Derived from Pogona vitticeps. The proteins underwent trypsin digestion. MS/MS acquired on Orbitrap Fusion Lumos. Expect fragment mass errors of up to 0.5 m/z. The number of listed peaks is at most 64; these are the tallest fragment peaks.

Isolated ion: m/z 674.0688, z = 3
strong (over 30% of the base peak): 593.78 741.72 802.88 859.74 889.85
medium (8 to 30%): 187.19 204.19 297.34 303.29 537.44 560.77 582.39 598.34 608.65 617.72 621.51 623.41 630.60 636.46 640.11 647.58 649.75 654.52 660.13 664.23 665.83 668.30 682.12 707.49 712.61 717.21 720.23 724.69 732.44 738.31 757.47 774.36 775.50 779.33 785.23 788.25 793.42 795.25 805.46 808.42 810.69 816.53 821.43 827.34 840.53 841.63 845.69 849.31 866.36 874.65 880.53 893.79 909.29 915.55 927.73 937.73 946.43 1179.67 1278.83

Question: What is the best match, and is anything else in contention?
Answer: (ac)-AEPAKPKRILVTGGSGLVGK (confidence 0.99)

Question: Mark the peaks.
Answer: y2-NH3 187.19 | y2 204.19 | y3 303.29 | y18+++ 593.78 | b11++ 623.41 | b6 or y19+++ 636.46 | prec-H2O+++ 668.30 | y15++ 741.72 | y9-H2O 757.47 | b15++ 774.36 | b16++ 802.88 | y16++ 805.46 | b17++ 859.74 | y10 874.65 | y18++ 889.85 | b18++ 909.29 | b19++ 937.73